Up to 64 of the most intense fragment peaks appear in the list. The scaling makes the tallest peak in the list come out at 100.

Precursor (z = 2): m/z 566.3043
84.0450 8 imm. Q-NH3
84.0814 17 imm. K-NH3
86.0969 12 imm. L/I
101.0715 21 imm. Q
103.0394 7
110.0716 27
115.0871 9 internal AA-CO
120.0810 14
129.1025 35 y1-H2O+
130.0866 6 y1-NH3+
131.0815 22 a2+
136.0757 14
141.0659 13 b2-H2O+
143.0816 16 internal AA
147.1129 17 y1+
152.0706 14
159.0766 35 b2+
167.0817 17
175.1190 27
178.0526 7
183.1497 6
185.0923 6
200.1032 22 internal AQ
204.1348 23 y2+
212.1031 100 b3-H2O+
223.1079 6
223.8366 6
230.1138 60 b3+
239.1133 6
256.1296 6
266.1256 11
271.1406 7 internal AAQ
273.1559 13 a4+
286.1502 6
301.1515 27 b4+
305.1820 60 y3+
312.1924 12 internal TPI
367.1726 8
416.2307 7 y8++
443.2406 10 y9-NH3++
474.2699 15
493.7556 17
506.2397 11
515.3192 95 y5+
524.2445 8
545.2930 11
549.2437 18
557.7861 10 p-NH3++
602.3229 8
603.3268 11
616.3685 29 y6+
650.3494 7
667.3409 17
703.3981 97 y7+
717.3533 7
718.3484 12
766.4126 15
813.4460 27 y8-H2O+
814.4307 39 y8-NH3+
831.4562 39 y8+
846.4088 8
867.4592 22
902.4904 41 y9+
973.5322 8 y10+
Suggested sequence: ASAAQSTPITGK (confidence 0.99)
Modified residues: none | Theoretical neutral mass: 1130.5932 Da | Cleavages seen: 9 of 11 | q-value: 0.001 | Source protein: ATP synthase subunit beta, mitochondrial (ATP2, P00830) | Residues: 34-45 | Protein's organism: Saccharomyces cerevisiae | Measured neutral mass: 1130.594 Da | Stretches of unproven order: A1-S2, P8-I9

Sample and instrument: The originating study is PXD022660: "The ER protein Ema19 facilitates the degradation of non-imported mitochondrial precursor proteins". Species listed for the study: Chlamydomonas reinhardtii and Saccharomyces cerevisiae. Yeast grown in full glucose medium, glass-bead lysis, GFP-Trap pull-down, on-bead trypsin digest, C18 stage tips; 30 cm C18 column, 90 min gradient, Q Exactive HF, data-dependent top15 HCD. Conditions of this sample: material: cell lysate; medium: full medium with 2% glucose; extract: GFP-Trap co-immunoprecipitation, on-bead tryptic digest. Proteolytic enzyme: trypsin. Instrument | Q Exactive HF. Multiply charged fragments may be listed at their singly charged m/z, since the data were charge-deconvoluted.